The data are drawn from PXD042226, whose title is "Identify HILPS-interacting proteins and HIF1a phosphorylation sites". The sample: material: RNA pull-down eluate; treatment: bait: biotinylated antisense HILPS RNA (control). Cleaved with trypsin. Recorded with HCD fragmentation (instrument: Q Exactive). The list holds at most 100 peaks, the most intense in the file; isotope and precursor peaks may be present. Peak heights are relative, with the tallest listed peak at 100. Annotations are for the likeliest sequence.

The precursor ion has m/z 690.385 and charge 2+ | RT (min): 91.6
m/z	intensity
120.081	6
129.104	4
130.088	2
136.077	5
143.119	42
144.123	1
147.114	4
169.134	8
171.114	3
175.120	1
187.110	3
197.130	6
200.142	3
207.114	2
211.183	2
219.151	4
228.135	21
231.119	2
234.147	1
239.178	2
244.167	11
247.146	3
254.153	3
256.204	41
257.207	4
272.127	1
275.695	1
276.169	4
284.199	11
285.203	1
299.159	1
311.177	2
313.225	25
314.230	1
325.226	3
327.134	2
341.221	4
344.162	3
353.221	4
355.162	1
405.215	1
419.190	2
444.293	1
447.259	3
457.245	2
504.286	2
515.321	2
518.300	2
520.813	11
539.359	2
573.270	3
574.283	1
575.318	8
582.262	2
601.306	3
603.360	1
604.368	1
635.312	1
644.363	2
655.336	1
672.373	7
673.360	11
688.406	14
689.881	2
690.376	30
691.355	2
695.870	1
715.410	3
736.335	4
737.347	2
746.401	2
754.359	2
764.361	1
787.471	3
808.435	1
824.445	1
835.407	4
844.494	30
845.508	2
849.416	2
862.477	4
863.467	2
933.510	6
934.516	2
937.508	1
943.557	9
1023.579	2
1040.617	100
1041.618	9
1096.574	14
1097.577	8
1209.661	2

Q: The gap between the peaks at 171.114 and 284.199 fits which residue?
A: The interval measures 113.085 and matches leucine or isoleucine (L/I), residue mass 113.084.

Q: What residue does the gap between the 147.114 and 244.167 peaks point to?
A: Difference 97.053, in line with proline (P) (residue mass 97.053).

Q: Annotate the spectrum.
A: 147.11 y1+ +K; 244.17 y2+ +P; 515.32 y5+ +ATV; 644.36 y6+ +E; 715.41 y7+ +A; 862.48 y8+ +F; 933.51 y9+ +A; 1096.57 y10+ +Y; 1209.66 y11+ +L; 171.11 b1+ +(+57.02)-L; 284.20 b2+ +L; 447.26 b3+ +Y; 518.30 b4+ +A; 129.10 y1-H2O+; 130.09 y1-NH3+; 325.23 y3-H2O+; 143.12 a1+; 256.20 a2+; 272.13 internal AEA; 120.08 immonium F; 136.08 immonium Y; 144.12 a1+ 13C; 257.21 a2+ 13C; 285.20 b2+ 13C; 934.52 y9+ 13C; 1097.58 y10+ 13C

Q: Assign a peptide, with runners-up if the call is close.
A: (+57.02)-LLYAFAEATVPK
ID confidence: high